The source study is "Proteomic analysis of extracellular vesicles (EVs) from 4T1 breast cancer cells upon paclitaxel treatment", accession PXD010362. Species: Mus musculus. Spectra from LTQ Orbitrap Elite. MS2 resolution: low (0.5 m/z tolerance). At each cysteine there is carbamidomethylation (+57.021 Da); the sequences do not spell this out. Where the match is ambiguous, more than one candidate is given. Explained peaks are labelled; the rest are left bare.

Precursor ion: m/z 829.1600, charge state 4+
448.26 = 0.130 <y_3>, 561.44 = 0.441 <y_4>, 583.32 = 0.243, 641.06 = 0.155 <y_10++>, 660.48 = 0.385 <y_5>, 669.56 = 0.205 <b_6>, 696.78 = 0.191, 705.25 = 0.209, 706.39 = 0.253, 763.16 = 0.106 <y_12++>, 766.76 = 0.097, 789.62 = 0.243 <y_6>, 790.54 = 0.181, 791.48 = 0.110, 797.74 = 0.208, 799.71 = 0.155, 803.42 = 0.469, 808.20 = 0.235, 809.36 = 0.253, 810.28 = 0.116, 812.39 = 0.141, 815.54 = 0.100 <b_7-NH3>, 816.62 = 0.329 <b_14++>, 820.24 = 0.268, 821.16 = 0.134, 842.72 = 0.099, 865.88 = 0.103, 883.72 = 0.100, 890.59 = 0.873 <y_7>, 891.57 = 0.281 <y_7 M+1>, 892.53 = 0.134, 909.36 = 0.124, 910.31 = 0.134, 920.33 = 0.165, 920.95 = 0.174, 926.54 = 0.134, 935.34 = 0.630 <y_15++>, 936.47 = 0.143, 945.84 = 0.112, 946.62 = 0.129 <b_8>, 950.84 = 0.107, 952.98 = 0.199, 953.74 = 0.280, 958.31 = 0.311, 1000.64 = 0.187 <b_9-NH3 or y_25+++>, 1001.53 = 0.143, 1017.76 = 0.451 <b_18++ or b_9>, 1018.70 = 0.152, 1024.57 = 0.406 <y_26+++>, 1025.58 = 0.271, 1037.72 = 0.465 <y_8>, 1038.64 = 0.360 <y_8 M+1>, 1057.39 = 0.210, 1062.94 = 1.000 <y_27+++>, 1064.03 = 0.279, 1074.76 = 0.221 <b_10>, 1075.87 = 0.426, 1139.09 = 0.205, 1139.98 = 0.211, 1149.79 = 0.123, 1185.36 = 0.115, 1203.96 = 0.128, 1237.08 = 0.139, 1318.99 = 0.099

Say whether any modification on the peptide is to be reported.
Negative.

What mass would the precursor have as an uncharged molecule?
That works out to 3312.611 Da: (m/z − 1.00728) × 4.

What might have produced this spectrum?
KDAQILYNAGENKWGTDEDKFTEVLCLR
Certainty: very strong

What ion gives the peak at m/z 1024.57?
The annotation at m/z 1024.57 is y_26+++, which stands for the last 26 residues (AQILYNAGENKWGTDEDKFTEVLCLR), charge 3+.

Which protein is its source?
Annexin A3 (Anxa3, O35639), residues 177 to 204.